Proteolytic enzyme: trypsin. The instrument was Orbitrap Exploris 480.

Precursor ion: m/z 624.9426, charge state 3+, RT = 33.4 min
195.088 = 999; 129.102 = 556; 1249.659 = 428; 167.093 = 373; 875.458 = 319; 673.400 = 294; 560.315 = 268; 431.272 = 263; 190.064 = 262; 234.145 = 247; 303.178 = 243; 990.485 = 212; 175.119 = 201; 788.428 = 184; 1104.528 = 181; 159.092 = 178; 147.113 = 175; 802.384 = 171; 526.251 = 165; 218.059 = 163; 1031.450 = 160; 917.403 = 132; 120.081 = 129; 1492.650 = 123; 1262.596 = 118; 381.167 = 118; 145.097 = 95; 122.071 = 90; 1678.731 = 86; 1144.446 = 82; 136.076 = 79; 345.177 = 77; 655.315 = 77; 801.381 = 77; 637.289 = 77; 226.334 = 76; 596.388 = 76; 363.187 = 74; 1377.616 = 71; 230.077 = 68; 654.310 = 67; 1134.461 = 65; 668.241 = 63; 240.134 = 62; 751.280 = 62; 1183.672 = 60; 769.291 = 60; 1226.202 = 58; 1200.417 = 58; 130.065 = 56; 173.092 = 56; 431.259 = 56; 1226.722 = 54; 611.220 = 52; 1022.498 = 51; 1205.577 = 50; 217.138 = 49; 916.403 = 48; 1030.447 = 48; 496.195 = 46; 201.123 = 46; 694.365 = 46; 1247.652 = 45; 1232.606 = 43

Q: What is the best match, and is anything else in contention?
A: GHWDDGTNDSDLEKGAR (99%)

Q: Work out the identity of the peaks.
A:
159.092  imm W
167.093  a2
175.119  y1
195.088  b2
230.077  int ND
303.178  y3
381.167  b3
431.272  y4
496.195  b4
560.315  y5
611.220  b5
668.241  b6
673.400  y6
751.280  b7-H2O
769.291  b7
788.428  y7
875.458  y8
990.485  y9
1104.528  y10
1200.417  b11
1205.577  y11
1262.596  y12
1377.616  y13
1492.650  y14
1678.731  y15

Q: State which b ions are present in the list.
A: b2, b3, b4, b5, b6, b7 and b11.